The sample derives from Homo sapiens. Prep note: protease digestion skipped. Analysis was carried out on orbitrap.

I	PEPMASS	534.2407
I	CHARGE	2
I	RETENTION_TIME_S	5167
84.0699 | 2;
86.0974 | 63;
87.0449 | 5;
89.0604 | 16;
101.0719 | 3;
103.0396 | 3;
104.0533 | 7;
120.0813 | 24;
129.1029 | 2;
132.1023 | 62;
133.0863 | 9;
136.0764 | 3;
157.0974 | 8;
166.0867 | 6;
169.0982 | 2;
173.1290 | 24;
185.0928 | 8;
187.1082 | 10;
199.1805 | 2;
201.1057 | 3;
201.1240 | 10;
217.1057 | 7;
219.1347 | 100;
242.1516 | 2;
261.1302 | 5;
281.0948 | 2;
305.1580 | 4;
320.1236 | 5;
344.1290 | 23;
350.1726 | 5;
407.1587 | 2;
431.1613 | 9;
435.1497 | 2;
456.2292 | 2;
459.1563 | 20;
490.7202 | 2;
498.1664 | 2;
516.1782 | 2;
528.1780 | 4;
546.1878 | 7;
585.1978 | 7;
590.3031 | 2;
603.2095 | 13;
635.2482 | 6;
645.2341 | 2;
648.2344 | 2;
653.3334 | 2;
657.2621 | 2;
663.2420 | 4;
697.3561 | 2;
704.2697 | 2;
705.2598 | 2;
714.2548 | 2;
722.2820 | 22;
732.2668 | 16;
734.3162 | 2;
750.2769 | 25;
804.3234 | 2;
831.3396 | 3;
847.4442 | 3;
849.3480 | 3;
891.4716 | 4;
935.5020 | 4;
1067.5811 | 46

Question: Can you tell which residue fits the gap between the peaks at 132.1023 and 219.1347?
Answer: gap=87.0324; residue=serine (S); residue mass=87.0320

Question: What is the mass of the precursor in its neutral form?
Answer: Take the m/z, subtract 1.00728, multiply what remains by 2, and you get 1066.467 Da.

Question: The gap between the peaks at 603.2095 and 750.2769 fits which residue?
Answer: Taking the difference yields 147.0674, in agreement with phenylalanine (F), residue mass 147.0684.

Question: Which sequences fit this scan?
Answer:
  SPMDDGFVSL (99%)

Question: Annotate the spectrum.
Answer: 219.1347 is y(2)+, 86.0974 is Imm-L/I, 132.1023 is y(1)+, 750.2769 is b(7)+, 120.0813 is Imm-F, 344.1290 is PMD internal, 722.2820 is a(7)+, 459.1563 is PMDD internal, 732.2668 is b(7)-H2O+, 603.2095 is b(6)+, 201.1240 is y(2)-H2O+, 187.1082 is VS internal, 431.1613 is b(4)+, 185.0928 is b(2)+, 157.0974 is a(2)+, 546.1878 is b(5)+, 585.1978 is b(6)-H2O+, 104.0533 is Imm-M, 320.1236 is DGF internal, 663.2420 is PMDDGF internal, 528.1780 is b(5)-H2O+, 831.3396 is b(8)-H2O+, 849.3480 is b(8)+, 516.1782 is PMDDG internal, 169.0982 is VS-H2O internal, 435.1497 is DDGF internal

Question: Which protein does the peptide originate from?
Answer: Protein farnesyltransferase/geranylgeranyltransferase type-1 subunit alpha (FNTA, P49354), residues 49 to 58.

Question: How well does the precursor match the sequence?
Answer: The calculated m/z comes out at 534.2393, for an error of +2.6 ppm.

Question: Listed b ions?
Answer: b2, b4, b5, b6, b7 and b8.

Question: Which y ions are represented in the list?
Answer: y1 and y2.